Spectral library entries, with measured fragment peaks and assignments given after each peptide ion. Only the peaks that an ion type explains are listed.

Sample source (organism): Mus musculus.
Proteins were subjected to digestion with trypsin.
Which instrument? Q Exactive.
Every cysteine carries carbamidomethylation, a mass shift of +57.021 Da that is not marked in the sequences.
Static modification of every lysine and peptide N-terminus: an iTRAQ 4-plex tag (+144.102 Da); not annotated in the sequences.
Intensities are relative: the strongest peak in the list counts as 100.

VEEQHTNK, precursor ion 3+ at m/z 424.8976
```text
102.06 [4] E immonium
110.07 [100] H immonium
145.11 [31] tag ion
216.18 [6] a1
244.18 [11] b1
291.21 [53] y1
313.18 [12] y4-18^2+
373.22 [13] b2
388.23 [12] y2-17
405.26 [32] y2
418.89 [4] parent-18^3+
474.27 [7] a3
488.30 [5] y3-18
502.26 [29] b3
506.31 [32] y3
602.33 [5] a4
625.35 [5] y4-18
630.32 [21] b4
```
Match confidence: 0.99

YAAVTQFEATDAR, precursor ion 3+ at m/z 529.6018
```text
120.08 [57] F immonium
136.08 [76] Y immonium
145.11 [58] tag ion
158.09 [16] y1-17
175.12 [100] y1
246.16 [52] y2
450.25 [61] b3
533.27 [25] y5
549.32 [24] b4
632.36 [21] b5-18
809.38 [19] y7
```
Match confidence: 0.99

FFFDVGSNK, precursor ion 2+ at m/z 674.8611
```text
120.08 [14] F immonium
145.11 [85] tag ion
264.18 [24] a1
267.15 [10] internal FF-28
291.21 [66] y1
292.18 [64] b1
295.14 [8] internal FF
388.23 [12] y2-17
405.26 [42] y2
410.17 [10] internal FFD
411.25 [7] a2
439.25 [24] b2
474.28 [7] y3-18
492.29 [37] y3
531.30 [9] y4-18
532.28 [6] y4-17
549.31 [100] y4
558.32 [19] a3
586.32 [15] b3
630.37 [8] y5-18
631.35 [9] y5-17
648.38 [94] y5
701.34 [91] b4
763.41 [46] y6
800.41 [7] b5
910.48 [40] y7
1040.52 [7] y8-17
1057.54 [37] y8
```
Match confidence: 0.99

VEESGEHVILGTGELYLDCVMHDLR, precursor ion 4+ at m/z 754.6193
```text
110.07 [48] H immonium
136.08 [63] Y immonium
145.11 [18] tag ion
175.12 [17] y1
217.08 [11] internal ES
288.20 [49] y2
456.71 [100] b7^2+
506.25 [40] b8^2+
540.29 [11] y4
562.79 [22] b9^2+
671.33 [20] y5
775.36 [56] b6
912.42 [15] b7
930.43 [20] y7
1045.46 [27] y8
1158.54 [19] y9
```
Match confidence: 0.99

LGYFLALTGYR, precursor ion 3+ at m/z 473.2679
```text
120.08 [69] F immonium
136.08 [33] Y immonium
145.11 [30] tag ion
158.09 [21] y1-17
175.12 [82] y1
258.19 [32] b1
315.21 [16] b2
321.16 [15] y2-17
395.20 [41] y3
450.28 [55] a3
478.28 [99] b3
496.25 [86] y4
597.35 [48] a4
609.34 [54] y5
625.35 [100] b4
680.37 [46] y6
710.44 [14] a5
738.43 [36] b5
```
Match confidence: 0.99